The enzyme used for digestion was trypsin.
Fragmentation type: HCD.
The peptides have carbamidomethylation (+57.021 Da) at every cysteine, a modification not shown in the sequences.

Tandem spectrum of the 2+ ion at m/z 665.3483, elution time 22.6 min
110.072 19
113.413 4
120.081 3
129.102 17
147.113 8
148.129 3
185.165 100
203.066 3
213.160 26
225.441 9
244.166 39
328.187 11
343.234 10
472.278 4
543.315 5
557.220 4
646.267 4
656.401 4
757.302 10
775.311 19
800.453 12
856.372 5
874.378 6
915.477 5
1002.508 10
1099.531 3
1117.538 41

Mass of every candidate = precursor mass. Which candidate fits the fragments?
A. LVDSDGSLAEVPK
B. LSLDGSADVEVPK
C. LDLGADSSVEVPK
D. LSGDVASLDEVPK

The answer is A, LVDSDGSLAEVPK. Per candidate, the matched b and y ions number 12 for A, 4 for B, 4 for C and 4 for D.

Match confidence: almost certain
Assigned peaks: 185.165 a2, 1117.538 y11, 244.166 y2, 213.160 b2, 129.102 y1-H2O, 800.453 y8, 328.187 b3, 343.234 y3, 1002.508 y10, 147.113 y1, 543.315 y5, 915.477 y9, 472.278 y4, 656.401 y6, 1099.531 y11-H2O, 203.066 internal DS